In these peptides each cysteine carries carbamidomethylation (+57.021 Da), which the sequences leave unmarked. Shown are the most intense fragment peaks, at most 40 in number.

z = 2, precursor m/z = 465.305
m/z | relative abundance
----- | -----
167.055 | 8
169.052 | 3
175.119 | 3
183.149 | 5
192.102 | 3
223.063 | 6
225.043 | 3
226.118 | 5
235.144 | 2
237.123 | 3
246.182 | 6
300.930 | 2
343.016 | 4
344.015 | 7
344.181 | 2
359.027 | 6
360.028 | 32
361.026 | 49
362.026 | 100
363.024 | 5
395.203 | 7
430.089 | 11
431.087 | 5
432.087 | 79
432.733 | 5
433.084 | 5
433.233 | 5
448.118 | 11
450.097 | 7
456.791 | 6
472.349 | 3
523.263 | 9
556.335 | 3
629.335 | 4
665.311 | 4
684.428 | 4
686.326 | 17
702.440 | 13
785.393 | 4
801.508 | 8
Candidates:
* KVTEIIVK: 0.90
Modified residues: none
Calculated monoisotopic mass: 928.5957 Da
Cleavages seen: 4 of 7
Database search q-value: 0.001
Neutral mass: 928.595 Da
Ion assignments: 702.440 (y(6)), 801.508 (y(7)), 456.791 (precursor-NH3++), 246.182 (y(2)), 684.428 (b(6)), 472.349 (y(4))

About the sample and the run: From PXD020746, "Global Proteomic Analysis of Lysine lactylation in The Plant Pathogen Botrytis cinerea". The sample: organism: Botrytis cinerea; strain: B05.10; material: mycelium; genotype: wild type; medium: YEPD; extract: anti-lactyllysine enriched tryptic peptides. Digestion: trypsin. Fragment spectra were generated by HCD and measured on Q Exactive HF.